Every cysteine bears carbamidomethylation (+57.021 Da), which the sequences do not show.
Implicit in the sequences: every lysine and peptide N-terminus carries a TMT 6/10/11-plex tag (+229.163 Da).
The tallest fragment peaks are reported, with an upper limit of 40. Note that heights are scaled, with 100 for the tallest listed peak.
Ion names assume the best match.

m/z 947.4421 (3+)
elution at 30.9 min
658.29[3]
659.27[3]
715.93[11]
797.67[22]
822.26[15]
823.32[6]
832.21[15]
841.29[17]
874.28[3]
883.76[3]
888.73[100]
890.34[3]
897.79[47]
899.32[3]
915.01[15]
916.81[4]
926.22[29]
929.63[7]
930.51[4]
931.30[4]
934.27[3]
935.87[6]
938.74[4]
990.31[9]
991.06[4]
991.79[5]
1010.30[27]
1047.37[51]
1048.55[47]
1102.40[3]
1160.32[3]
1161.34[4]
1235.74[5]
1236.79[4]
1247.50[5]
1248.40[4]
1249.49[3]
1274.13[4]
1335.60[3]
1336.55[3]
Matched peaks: 888.73 b14-18(2+) or b14-17(2+); 1047.37 y10; 897.79 b14(2+); 926.22 b15(2+); 1010.30 b17(2+); 797.67 b12(2+); 841.29 b13(2+); 822.26 y7; 832.21 b13-17(2+) or b13-18(2+); 715.93 b11(2+); 990.31 y9; 823.32 y7 iso1; 1247.50 y12; 1248.40 y12 iso1
Likeliest peptide: NSMHVDMADEAYSIGPAPSQQSYL
Estimated confidence: 90%
Close rivals: none
PTMs: only the fixed ones; Formula: C119[13C]4H187N30[15N]O42S2; Theoretical neutral mass: 2839.2996 Da; Precursor error: +1.7 ppm; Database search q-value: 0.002; Source protein: Methylcrotonoyl-CoA carboxylase subunit alpha, mitochondrial (MCCC1, Q96RQ3); Protein positions: 85-108; Precursor neutral mass: 2839.304 Da; Peptide ends: one end was not made by the enzyme; Stretches of unproven order: N1-A11, P16-A17, P18-L24

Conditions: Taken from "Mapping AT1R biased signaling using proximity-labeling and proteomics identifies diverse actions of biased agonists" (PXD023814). Sample from Homo sapiens. The sample was digested using trypsin. MS2 fragmentation method: CID. Fragment m/z values are accurate only to about 0.5.